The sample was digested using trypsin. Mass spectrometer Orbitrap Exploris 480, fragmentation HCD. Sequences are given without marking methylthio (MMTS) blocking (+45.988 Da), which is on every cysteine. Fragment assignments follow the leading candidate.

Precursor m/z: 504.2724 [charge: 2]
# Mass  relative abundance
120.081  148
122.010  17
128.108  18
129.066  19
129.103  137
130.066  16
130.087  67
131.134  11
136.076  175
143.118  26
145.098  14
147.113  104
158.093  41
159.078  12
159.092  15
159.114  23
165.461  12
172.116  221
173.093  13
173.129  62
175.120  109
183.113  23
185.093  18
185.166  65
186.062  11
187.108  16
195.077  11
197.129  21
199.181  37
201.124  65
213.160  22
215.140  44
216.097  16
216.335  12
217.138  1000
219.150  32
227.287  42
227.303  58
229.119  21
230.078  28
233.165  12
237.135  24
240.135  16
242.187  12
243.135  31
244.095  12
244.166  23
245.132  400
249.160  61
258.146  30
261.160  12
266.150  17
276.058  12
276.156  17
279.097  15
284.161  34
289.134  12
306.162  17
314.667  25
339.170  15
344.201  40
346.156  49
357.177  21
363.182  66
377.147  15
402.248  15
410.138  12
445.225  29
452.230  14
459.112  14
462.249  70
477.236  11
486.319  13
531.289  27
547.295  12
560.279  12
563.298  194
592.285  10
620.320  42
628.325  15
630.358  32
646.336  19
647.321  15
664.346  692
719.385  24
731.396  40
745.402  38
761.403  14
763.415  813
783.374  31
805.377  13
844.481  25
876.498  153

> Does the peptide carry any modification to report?
Modifications to report: none.

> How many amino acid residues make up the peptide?
Residues: 9.

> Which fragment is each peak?
y1 at 175.120, y2 at 306.162, y3 at 363.182, y4 at 462.249, y5 at 563.298, y6 at 664.346, y7 at 763.415, y8 at 876.498, b2 at 245.132, b3 at 344.201, y1-NH3 at 158.093, y2-NH3 at 289.134, y3-NH3 at 346.156, y4-NH3 at 445.225, y6-H2O at 646.336, y6-NH3 at 647.321, y7-H2O at 745.402, a2 at 217.138, int VT-CO at 173.129, int VT-H2O at 183.113, int LV-CO at 185.166, int VT at 201.124, int LV at 213.160, int TVG-H2O at 240.135, int TVG at 258.146

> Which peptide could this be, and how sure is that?
MLVTTVGMR
Estimated probability: 0.99
Other possibilities: none found